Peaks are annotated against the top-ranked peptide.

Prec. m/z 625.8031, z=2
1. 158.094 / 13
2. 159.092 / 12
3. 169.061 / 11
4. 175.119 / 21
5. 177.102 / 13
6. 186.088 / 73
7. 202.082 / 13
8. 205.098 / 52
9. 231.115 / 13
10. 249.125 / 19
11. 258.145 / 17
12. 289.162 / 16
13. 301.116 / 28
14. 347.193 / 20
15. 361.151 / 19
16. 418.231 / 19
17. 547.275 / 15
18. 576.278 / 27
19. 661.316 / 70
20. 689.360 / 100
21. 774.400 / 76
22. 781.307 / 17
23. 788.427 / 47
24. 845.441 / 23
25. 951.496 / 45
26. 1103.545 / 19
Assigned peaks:
- 347.193: y3
- 418.231: y4
- 547.275: y5
- 661.316: y6
- 774.400: y7
- 845.441: y8
- 1103.545: y11
- 205.098: b2
- 258.145: y2-H2O
- 177.102: a2
- 158.094: internal NA-CO
- 186.088: internal NA
- 202.082: internal SN
Top hit: FGSNAINEAAEK, 99%
PTMs: none
Formula: C53H83N15O20
Precursor error: -1.8 ppm
Matched intensity: 53%
Bonds covered: 8 of 11
Source protein: NADP-dependent oxidoreductase domain-containing protein (THAPSDRAFT_21939, B8BYV1)
Protein positions: 280-291
Order not shown by the fragments: S3-N4, A10-K12

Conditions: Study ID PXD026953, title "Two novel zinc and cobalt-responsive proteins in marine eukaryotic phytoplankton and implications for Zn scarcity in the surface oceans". The sample: organism: Thalassiosira pseudonana; strain: CCMP1335; material: whole cells; treatment: cobalt added (no zinc); time: log phase; medium: EDTA-buffered trace metal seawater medium. Digestion protease: trypsin. Which instrument? Q Exactive.